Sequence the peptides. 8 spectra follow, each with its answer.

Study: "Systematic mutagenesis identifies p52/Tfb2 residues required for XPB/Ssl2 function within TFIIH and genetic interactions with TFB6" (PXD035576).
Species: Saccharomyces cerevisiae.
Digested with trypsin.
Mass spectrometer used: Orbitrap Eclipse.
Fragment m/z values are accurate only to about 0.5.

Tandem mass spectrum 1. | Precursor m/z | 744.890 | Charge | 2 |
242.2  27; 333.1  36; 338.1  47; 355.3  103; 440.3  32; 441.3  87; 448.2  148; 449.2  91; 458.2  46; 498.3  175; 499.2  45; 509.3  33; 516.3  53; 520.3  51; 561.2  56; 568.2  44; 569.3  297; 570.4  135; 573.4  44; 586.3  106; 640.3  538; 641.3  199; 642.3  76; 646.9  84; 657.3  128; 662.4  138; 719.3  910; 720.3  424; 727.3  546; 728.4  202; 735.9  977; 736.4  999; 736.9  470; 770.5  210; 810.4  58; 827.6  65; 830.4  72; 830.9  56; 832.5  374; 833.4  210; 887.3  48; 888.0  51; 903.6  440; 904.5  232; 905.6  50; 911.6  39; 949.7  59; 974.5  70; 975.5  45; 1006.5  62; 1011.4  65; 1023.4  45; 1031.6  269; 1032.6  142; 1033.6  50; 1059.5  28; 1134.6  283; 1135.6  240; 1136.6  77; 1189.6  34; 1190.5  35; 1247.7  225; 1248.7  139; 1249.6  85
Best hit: QLLCGAAIGTIDADK - 0.90
Peaks accounted for: b2 = 242.2, y3 = 333.1, b3-NH3 = 338.1, b3 = 355.3, b4-H2O = 440.3, b4-NH3 = 441.3, y4 = 448.2, b4 = 458.2, b5-NH3 = 498.3, b5-NH3 isotope = 499.2, y11++ = 516.3, y5 = 561.2, b6-H2O = 568.2, b6-NH3 = 569.3, b6-NH3 isotope = 570.4, b6 = 586.3, b7-NH3 = 640.3, b7-NH3 isotope = 641.3, b7 = 657.3, y6 = 662.4, y7 = 719.3, y7 isotope = 720.3, p-H2O++ = 735.9, b8 = 770.5, b9-NH3 = 810.4, b9 = 827.6, y8 = 832.5, y8 isotope = 833.4, y9 = 903.6, y9 isotope = 904.5, b10-NH3 = 911.6, y10 = 974.5, y10 isotope = 975.5, y11 = 1031.6, y11 isotope = 1032.6, y12 = 1134.6, y12 isotope = 1135.6, y13 = 1247.7, y13 isotope = 1248.7

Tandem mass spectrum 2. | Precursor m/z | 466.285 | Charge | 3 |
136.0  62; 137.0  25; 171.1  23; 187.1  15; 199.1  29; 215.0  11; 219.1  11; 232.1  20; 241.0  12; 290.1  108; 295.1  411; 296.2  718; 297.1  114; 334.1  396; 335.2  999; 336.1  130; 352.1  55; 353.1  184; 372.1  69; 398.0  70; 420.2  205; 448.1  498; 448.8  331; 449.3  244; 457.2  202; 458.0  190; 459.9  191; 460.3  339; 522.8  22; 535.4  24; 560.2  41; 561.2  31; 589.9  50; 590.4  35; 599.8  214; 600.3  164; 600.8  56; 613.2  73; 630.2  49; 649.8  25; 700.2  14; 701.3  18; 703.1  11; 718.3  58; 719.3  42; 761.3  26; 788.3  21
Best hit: VVADDLVLVTPKK - 0.90
Modifications: none
Share of listed intensity explained: 11%
Residues the ladder does not order: A3-L6, V7-T10, P11-K13
Peaks accounted for: a2 = 171.1, b2 = 199.1, y3 = 372.1, p-H2O+++ = 460.3, y11++ = 599.8, b6 = 613.2

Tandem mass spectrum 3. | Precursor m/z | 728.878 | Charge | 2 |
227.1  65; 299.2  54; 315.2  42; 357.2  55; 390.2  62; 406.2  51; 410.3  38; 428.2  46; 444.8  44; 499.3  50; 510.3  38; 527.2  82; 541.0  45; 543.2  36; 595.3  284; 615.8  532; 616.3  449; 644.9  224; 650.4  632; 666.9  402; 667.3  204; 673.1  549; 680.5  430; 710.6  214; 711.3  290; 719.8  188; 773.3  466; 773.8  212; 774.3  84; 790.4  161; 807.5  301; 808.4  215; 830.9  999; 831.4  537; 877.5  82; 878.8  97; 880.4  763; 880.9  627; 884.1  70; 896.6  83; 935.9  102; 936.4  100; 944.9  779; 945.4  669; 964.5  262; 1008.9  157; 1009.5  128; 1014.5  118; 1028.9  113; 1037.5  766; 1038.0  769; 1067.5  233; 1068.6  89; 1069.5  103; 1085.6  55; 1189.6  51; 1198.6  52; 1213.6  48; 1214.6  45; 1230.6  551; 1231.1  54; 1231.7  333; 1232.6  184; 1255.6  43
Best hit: LIYCSNLPFSTAK - 0.90
Peaks accounted for: b2 = 227.1, b3 = 390.2, y4 = 406.2, y11++ = 615.8, y6 = 650.4, p-H2O++ = 719.8, b7-NH3 = 790.4, b7 = 807.5, y8 = 877.5, y9 = 964.5, y10 = 1067.5, y10 isotope = 1068.6, y11-NH3 = 1213.6, y11-NH3 isotope = 1214.6, y11 = 1230.6

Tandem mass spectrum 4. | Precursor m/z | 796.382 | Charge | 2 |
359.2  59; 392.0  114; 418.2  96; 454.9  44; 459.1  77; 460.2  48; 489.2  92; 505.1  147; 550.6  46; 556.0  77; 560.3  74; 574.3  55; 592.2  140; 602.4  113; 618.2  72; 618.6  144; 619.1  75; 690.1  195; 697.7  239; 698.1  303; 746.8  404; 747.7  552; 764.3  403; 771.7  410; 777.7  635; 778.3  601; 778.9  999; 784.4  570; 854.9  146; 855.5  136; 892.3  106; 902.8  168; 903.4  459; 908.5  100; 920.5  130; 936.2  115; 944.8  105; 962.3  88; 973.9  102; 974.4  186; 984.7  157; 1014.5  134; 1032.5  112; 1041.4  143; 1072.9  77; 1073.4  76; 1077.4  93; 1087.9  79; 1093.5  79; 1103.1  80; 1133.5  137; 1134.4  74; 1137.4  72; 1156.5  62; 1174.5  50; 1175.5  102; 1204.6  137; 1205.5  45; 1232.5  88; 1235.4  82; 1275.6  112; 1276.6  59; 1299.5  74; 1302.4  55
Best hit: GCGVAATELGMLAGADR - 0.90
Peaks accounted for: y4 = 418.2, b6 = 459.1, y5 = 489.2, b7 = 560.3, y6 = 602.4, b9-H2O = 784.4, y9 = 903.4, y10-H2O = 1014.5, y10 = 1032.5, y11 = 1133.5, y11 isotope = 1134.4, b13-H2O = 1156.5, b13 = 1174.5, y12 = 1204.6, y12 isotope = 1205.5, y13 = 1275.6, y13 isotope = 1276.6, b15 = 1302.4

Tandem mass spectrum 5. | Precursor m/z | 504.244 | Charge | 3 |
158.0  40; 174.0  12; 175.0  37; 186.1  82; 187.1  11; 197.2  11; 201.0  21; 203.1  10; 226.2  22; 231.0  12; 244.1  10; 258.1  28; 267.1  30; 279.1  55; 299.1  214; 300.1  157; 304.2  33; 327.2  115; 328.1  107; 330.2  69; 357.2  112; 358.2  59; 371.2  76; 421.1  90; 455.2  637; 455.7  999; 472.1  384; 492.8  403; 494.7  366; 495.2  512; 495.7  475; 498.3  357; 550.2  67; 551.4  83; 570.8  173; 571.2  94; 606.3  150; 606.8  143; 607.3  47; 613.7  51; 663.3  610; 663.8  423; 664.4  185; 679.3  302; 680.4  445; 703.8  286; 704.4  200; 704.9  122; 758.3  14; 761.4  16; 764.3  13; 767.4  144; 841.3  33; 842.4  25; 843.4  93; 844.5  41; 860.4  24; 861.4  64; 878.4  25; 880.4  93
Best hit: NANATVTVCHSHTR - 0.90
Peaks accounted for: y1 = 175.0, b2 = 186.1, y2-H2O = 258.1, b4 = 371.2, b5-NH3 = 455.2, b5 = 472.1, p-H2O+++ = 498.3, y10++ = 570.8, b6 = 571.2, y11++ = 606.3, y12++ = 663.3

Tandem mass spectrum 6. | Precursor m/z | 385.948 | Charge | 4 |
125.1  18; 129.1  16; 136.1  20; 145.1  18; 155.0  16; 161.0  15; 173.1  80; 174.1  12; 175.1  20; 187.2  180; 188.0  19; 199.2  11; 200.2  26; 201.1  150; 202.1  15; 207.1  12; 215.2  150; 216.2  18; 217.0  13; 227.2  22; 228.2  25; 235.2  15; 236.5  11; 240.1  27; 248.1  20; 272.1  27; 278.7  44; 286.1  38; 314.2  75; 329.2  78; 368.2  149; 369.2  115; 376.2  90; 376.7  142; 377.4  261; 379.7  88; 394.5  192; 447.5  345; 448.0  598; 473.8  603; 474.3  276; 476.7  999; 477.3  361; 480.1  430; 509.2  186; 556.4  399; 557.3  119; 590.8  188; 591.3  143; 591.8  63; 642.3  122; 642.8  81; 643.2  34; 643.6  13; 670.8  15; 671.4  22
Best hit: LSGCYAPRPSAGPHK - 0.90
Peaks accounted for: immonium Y = 136.1, a2 = 173.1, b2 = 201.1, b3-H2O = 240.1, y11+++ = 394.5, y13+++ = 448.0, y14+++ = 476.7, y5 = 509.2, y11++ = 590.8, y12++ = 642.3

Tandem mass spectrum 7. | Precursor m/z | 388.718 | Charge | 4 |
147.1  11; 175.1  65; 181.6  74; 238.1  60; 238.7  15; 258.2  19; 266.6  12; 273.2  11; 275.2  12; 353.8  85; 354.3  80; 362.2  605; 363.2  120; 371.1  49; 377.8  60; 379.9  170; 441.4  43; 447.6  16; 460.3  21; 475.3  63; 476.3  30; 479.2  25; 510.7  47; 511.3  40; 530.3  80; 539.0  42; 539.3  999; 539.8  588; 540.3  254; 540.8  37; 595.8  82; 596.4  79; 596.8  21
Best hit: VLKQTHPDTGISQK - 0.99
Modifications: none
Share of listed intensity explained: 53%
Residues the ladder does not order: V1-D8, S12-K14
Peaks accounted for: y3++ = 181.6, y4++ = 238.1, y3 = 362.2, y3 isotope = 363.2, b8++ = 460.3, y4 = 475.3, b9++ = 510.7, b10++ = 539.3, b11++ = 595.8

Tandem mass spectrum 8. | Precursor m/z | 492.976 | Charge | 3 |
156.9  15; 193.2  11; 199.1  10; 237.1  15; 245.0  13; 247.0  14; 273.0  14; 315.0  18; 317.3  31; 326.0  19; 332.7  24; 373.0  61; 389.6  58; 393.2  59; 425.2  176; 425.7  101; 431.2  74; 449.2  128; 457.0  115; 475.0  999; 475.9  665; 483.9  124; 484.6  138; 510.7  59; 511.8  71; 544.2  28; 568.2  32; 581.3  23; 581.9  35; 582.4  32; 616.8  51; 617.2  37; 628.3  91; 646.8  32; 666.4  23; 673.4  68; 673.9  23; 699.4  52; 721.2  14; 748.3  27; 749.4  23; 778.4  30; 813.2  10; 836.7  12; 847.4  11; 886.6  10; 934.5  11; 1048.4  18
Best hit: ALPAAGALLAGAAALLL - 0.90
Modifications: none
Share of listed intensity explained: 13%
Residues the ladder does not order: A1-L9, G11-L15
Peaks accounted for: b10++ = 425.2, b15++ = 616.8, y7 = 628.3, b16++ = 673.4, y8 = 699.4, b9 = 778.4